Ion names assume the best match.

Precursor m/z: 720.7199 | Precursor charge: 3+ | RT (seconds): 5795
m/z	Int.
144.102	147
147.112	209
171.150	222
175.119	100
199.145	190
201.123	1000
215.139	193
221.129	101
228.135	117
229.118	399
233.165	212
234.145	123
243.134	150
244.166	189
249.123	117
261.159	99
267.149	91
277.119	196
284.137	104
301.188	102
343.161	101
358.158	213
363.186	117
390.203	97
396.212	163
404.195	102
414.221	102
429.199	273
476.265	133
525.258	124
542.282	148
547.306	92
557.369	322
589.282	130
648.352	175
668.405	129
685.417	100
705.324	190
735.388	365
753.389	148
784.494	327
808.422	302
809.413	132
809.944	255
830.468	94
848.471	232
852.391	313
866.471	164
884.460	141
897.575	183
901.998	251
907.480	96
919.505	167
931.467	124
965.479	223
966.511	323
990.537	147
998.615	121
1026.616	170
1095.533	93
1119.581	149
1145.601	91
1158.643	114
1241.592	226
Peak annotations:
y1+: 147.112
y3+: 363.186
y4+: 476.265
y5+: 547.306
y6+: 648.352
y7+: 735.388
y8+: 848.471
y9+: 919.505
y10+: 990.537
y11+: 1119.581
y14++: 753.389
y15++: 809.944
y16++: 866.471
y17++: 901.998
y18++: 966.511
b2+: 229.118
b3+: 358.158
b4+: 429.199
b5+: 542.282
y8-H2O+: 830.468
a2+: 201.123
internal LE-CO: 215.139
internal LN: 228.135
internal LE: 243.134
Proposed peptide: DLEALLNSK(cam)EAALSTALSEK, probability 70%
Measured neutral mass: 2159.138 Da

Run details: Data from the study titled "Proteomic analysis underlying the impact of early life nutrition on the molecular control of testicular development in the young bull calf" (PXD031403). Species of origin: Bos taurus. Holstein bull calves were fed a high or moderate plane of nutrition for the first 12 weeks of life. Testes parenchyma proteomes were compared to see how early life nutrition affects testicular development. Recorded for this sample: material: testes parenchyma. The protease used was trypsin. The peptide ions were fragmented by HCD; the mass spectrometer was Q Exactive.